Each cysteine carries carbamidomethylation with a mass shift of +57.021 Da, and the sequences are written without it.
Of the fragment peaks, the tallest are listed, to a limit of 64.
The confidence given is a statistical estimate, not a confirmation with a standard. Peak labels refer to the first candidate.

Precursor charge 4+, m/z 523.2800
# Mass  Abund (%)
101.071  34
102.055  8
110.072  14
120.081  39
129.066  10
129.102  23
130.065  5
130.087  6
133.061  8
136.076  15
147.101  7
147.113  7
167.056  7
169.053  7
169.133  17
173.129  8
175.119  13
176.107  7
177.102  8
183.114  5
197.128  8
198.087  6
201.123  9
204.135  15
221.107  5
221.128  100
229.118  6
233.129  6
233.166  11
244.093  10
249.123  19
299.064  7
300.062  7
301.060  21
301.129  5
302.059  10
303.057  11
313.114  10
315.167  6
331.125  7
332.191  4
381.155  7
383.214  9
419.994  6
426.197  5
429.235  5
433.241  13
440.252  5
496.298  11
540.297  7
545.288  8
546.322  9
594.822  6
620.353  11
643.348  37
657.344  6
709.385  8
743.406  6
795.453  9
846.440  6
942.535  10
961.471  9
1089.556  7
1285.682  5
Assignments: [(101.071, "Q immonium"), (110.072, "H immonium"), (120.081, "F immonium"), (129.102, "y1-H2O"), (130.087, "y1-NH3"), (136.076, "Y immonium"), (147.113, "y1"), (169.133, "internal PV-CO"), (173.129, "internal SL-CO"), (183.114, "internal SL-H2O"), (197.128, "internal PV"), (201.123, "internal SL"), (204.135, "y2"), (221.128, "a2"), (229.118, "internal LD"), (244.093, "internal DQ"), (249.123, "b2"), (301.129, "internal HY"), (313.114, "internal DQS-H2O"), (315.167, "y3-NH3"), (331.125, "internal DQS"), (332.191, "y3"), (429.235, "y11+++"), (433.241, "y4"), (440.252, "internal PVKD"), (545.288, "y9++"), (546.322, "y5"), (594.822, "y10++"), (643.348, "y11++"), (709.385, "y6"), (743.406, "y13++"), (846.440, "y7"), (961.471, "y8"), (1089.556, "y9"), (1285.682, "y11")]
Plausible peptides:
#1 TFLDQSLPVKDHYLTQGK - 99%
Mods: none | Molecular formula: C95H148N24O29 | Calculated mass: 2089.0844 Da | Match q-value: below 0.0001 | Residues the ladder does not order: T1-F2, L3-Q5, S6-L7

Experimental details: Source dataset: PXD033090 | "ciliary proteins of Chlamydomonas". Source species: Chlamydomonas reinhardtii. Peptides were generated by digestion with trypsin. Setup: Q Exactive HF, HCD.